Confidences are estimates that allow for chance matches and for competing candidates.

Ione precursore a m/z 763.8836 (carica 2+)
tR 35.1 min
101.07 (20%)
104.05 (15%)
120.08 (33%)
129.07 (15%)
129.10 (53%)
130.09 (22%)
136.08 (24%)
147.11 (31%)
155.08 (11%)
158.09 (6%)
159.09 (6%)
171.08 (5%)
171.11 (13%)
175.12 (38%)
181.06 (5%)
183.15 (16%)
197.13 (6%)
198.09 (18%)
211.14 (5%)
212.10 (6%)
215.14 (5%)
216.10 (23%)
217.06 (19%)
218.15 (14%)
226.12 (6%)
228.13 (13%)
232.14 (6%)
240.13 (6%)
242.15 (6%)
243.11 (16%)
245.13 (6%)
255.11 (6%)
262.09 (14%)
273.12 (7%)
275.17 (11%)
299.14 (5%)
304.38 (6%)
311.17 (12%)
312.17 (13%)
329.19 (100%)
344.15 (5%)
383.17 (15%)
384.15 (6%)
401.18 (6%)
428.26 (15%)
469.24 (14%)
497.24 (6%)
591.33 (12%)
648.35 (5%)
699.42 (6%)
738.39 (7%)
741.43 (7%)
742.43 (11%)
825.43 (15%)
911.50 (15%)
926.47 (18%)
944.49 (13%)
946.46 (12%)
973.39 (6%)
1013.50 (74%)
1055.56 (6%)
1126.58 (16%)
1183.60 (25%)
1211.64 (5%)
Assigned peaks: [(175.12, "y1"), (232.14, "y2"), (329.19, "y3"), (428.26, "y4"), (591.33, "y5"), (738.39, "y6"), (825.43, "y7"), (926.47, "y8"), (1013.50, "y9"), (1126.58, "y10"), (1183.60, "y11"), (129.07, "b2"), (243.11, "b3"), (344.15, "b4"), (401.18, "b5"), (158.09, "y1-NH3"), (312.17, "y3-NH3"), (383.17, "b5-H2O"), (384.15, "b5-NH3"), (497.24, "b6-NH3"), (101.07, "a2"), (155.08, "PG internal"), (171.11, "GI internal"), (197.13, "VP internal"), (198.09, "NT-H2O internal"), (216.10, "NT internal"), (255.11, "GNT-H2O internal"), (273.12, "GNT internal"), (120.08, "immonium F"), (136.08, "immonium Y")]
Best hit: AGNTGISTSFYVPGR (99%)
Mods: none
Theoretical neutral mass: 1525.7525 Da
Mass error: +0.1 ppm

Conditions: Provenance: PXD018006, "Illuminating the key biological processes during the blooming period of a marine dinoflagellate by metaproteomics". The sample comes from Prorocentrum donghaiense. Experimental condition: material: cells (field phytoplankton); setting: coastal sea, dinoflagellate bloom area; extract: tryptic peptides, high-pH reversed-phase fraction. The proteins underwent trypsin digestion. Run on Q Exactive HF, fragmented with HCD.